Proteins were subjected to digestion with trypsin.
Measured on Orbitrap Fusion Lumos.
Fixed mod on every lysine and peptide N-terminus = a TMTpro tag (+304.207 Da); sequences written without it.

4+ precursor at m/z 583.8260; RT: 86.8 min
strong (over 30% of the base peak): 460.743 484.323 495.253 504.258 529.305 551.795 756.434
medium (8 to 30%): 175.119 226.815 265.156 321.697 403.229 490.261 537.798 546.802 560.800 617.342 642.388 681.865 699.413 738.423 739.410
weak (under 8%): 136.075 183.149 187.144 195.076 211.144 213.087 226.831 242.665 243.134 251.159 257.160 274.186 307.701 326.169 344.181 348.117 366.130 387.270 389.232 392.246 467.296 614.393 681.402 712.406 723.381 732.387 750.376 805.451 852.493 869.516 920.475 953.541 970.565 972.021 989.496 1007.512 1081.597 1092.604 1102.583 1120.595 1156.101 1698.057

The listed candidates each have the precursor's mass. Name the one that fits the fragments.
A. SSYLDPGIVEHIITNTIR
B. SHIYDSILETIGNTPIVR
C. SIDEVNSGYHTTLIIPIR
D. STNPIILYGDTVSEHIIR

B
Matched b and y ions per candidate: 2 for A, 25 for B, 3 for C and 2 for D.

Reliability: 0.99
Peak annotations: 495.25 b6-18^2, 504.26 b6^2, 756.43 y7, 460.74 b5^2, 551.80 b7-18^2, 484.32 y4, 529.31 b2, 642.39 b3, 560.80 b7^2, 321.70 b3^2, 739.41 y7-17, 699.41 y6, 617.34 b8^2, 738.42 y7-18, 265.16 b2^2, 681.87 b9^2, 403.23 b4^2, 175.12 y1, 723.38 b10-18^2, 467.30 y4-17, 242.67 y4^2, 869.52 y8, 1007.51 b6, 920.48 b5, 326.17 LET-18 internal, 392.25 b1, 387.27 y3, 366.13 YDS internal, 1120.60 b7, 348.12 YDS-18 internal, 243.13 LE internal, 989.50 b6-18, 274.19 y2, 211.14 PI internal, 614.39 a3, 257.16 y2-17, 344.18 LET internal, 805.45 b4, 681.40 y6-18, 732.39 b10^2, 970.57 y9, 136.08 Imm-Y, 1102.58 b7-18, 183.15 PI-28 internal, 1092.60 a7, 852.49 y8-17, 953.54 y9-17, 1081.60 y10-18